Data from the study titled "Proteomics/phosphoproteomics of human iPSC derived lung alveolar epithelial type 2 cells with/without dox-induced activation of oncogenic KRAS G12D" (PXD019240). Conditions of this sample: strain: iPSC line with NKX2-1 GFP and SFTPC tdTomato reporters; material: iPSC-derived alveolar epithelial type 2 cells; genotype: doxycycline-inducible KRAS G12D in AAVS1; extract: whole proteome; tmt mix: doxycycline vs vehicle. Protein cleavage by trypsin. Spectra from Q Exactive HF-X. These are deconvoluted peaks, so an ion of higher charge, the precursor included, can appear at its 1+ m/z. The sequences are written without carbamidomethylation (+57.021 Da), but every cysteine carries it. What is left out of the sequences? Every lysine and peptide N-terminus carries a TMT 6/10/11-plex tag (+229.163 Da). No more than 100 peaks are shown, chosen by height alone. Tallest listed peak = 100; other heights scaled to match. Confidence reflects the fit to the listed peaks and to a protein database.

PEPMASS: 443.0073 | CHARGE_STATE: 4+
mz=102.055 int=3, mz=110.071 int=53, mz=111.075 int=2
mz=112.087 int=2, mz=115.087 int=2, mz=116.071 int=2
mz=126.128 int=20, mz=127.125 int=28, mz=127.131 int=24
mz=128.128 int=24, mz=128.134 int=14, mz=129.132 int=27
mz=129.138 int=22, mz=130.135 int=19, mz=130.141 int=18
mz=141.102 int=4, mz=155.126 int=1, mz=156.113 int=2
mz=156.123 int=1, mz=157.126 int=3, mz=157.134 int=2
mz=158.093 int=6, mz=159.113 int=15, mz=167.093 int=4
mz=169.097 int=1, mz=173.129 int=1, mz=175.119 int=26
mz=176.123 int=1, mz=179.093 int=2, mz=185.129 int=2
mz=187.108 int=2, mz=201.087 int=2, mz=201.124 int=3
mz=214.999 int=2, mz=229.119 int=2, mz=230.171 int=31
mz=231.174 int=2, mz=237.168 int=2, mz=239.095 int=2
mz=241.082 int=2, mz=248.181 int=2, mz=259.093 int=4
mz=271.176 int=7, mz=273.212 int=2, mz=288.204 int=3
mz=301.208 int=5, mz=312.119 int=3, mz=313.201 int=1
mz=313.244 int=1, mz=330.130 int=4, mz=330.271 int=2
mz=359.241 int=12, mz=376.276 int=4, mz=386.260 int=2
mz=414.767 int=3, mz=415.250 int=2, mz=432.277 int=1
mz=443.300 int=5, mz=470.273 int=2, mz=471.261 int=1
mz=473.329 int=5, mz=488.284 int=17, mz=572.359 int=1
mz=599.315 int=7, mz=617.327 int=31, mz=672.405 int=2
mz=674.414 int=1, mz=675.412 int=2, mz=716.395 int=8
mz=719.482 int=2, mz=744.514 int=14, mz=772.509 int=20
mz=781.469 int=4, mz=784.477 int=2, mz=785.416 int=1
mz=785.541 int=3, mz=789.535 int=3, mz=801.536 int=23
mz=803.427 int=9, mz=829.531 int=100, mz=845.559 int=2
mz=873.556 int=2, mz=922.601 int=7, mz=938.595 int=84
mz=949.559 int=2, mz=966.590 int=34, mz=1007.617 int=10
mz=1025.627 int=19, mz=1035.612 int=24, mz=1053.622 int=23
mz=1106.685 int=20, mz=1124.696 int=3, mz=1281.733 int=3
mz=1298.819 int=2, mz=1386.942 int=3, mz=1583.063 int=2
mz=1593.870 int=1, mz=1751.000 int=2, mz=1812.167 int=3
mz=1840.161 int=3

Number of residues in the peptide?
The peptide is 12 residues long.

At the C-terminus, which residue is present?
Arginine, written R.

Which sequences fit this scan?
ANKGHSVEEALR, confident

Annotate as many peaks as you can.
b4	829.531
a5	938.595
Imm-H	110.071
b5	966.590
y5	617.327
cleaved tag	230.171
reporter ion	127.125
reporter ion	129.132
y1	175.119
reporter ion	127.131
b6-H2O	1035.612
reporter ion	128.128
b6	1053.622
a4	801.536
reporter ion	129.138
reporter ion	126.128
b3	772.509
reporter ion	130.135
a6	1025.627
reporter ion	130.141
y4	488.284
SV-CO internal	159.113
a3	744.514
reporter ion	128.134
y3	359.241
y7	803.427
y6	716.395
y2-NH3	271.176
y5-H2O	599.315
y1-NH3	158.093
b1	301.208
EEA internal	330.130
EE internal	259.093
EEA-H2O internal	312.119
y2	288.204
b8	1281.733
VE-CO internal	201.124
Imm-E	102.055
AL-CO internal	157.134
y4-H2O	470.273
SV internal	187.108
Imm-R-NH3	112.087
AL internal	185.129
Imm-H isotope	111.075
VE internal	229.119
cleaved tag isotope	231.174
b5-NH3	949.559
a1	273.212
b2	415.250
EE-H2O internal	241.082
EA internal	201.087
SV-H2O internal	169.097
y7-H2O	785.416
y4-NH3	471.261
y1 isotope	176.123